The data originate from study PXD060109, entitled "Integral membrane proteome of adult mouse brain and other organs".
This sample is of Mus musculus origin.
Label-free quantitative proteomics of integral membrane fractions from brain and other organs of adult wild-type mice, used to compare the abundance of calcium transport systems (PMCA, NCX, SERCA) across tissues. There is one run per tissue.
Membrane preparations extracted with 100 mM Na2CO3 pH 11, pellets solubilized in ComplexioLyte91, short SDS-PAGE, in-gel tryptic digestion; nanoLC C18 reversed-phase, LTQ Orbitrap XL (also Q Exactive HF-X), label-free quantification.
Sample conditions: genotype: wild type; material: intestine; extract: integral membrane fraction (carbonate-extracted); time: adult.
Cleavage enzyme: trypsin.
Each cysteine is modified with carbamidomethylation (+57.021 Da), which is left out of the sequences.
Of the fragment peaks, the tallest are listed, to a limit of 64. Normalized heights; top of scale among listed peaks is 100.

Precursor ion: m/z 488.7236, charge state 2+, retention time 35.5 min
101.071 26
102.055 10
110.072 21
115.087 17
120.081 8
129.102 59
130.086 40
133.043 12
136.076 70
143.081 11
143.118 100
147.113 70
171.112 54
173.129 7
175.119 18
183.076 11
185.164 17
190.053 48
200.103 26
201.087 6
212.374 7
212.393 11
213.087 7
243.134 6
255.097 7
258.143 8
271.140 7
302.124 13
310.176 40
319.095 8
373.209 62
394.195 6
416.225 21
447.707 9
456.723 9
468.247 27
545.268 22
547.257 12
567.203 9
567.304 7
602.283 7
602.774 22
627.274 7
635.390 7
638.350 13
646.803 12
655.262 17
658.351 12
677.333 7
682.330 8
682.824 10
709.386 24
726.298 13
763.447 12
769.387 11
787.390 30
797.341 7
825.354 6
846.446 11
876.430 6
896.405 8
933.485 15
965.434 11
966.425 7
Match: [Acetyl]-M[Oxidation]ELEPSGR [very strong]
Molecular formula: C39H65N11O16S
Theoretical neutral mass: 975.4331 Da
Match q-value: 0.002
Neutral mass: 975.433 Da
Order not shown by the fragments: P5-G7
Peak assignments: 102.055 immonium E, 175.119 y1, 190.053 b1, 200.103 y4-17(2+), 255.097 b2-64, 319.095 b2, 416.225 y4, 456.723 precursor-64(2+), 545.268 y5, 658.351 y6, 769.387 y7-18, 787.390 y7